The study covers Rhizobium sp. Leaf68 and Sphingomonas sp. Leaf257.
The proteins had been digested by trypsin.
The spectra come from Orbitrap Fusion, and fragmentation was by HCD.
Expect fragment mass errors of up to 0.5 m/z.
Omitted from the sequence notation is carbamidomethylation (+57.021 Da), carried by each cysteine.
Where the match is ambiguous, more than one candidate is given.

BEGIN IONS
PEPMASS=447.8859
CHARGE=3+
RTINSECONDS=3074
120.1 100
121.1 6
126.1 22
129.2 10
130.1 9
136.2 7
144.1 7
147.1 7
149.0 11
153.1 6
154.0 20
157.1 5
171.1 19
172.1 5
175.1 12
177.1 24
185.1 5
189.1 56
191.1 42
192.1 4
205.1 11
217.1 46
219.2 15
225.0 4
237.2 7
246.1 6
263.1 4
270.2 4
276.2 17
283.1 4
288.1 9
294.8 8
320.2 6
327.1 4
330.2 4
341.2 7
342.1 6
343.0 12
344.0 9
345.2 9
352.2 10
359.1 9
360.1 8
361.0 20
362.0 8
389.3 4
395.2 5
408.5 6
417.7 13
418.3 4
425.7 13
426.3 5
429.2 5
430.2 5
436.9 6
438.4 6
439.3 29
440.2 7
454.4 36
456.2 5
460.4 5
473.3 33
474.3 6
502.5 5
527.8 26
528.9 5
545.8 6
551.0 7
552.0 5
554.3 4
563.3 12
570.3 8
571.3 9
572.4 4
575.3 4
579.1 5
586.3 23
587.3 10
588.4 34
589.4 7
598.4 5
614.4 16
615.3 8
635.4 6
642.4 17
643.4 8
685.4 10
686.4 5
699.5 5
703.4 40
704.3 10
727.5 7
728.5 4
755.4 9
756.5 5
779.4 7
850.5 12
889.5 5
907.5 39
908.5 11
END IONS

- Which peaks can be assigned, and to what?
  y_1 +K 147.1; y_4 +GRL 473.3; y_5 +D 588.4; y_6 +D 703.4; y_7 +F 850.5; y_7^2 425.7; y_8 +G 907.5; y_8^2 454.4; y_9^2 +F 527.8; y_10^2 +A 563.3; b_2 +SE 217.1; b_3 +A 288.1; b_6^2 +FGF 320.2; b_11^2 598.4; y_1-18 129.2; y_5-18 570.3; y_5-17 571.3; y_6-18 685.4; b_3-18 270.2; a_2 189.1; y_6^2 or y_9^3 352.2; Imm-F 120.1; y_5-17+i 572.4; y_5+i 589.4; y_6-18+i 686.4; y_6+i 704.3; y_8+i 908.5

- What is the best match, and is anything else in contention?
  SEAFGFDDGRLK (confidence 0.99)

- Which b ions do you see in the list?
  b2, b3, b6 and b11.

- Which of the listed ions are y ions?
  y1, y4, y5, y6, y7, y8, y9 and y10.

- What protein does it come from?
  Metalloprotease TldD (tldD, A0A7Y7QUV5, Sphingomonas sanguinis), residues 44 to 55.